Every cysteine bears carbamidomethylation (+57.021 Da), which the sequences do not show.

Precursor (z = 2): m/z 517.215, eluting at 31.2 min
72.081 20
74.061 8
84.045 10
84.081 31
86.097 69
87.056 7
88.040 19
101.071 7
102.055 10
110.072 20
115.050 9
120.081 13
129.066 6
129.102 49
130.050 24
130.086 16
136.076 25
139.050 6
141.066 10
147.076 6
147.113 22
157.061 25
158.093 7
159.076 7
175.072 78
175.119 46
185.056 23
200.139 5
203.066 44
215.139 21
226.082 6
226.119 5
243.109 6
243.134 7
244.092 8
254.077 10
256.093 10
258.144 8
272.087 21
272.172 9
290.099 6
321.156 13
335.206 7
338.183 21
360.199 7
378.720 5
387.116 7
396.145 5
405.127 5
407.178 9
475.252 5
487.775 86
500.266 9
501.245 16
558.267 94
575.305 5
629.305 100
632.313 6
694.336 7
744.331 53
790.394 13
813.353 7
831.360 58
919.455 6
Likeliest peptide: N[Deamidated]SSDAGYYR
Match probability: 95%
Chemical formula: C43H60N12O18
Backbone bonds with an ion: 7 of 8
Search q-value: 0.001
Observed mass: 1032.415 Da
Annotated peaks: 88.04 [a1], 101.07 [internal AG-CO], 129.07 [internal AG], 136.08 [immonium Y], 158.09 [y1-NH3], 175.07 [a2], 175.12 [y1], 185.06 [b2-H2O], 203.07 [b2], 244.09 [internal DAG], 272.09 [b3-H2O], 290.10 [b3], 321.16 [y2-NH3], 338.18 [y2], 387.12 [b4-H2O], 405.13 [b4], 407.18 [y7-H2O²⁺], 501.25 [y3], 558.27 [y4], 629.31 [y5], 744.33 [y6], 813.35 [y7-H2O], 831.36 [y7]

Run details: Sample source (organism): Segatella baroniae B14. Sample details: strain: B14; material: cells; medium: M2-B. Enzyme: trypsin. Acquisition: HCD on Q Exactive HF.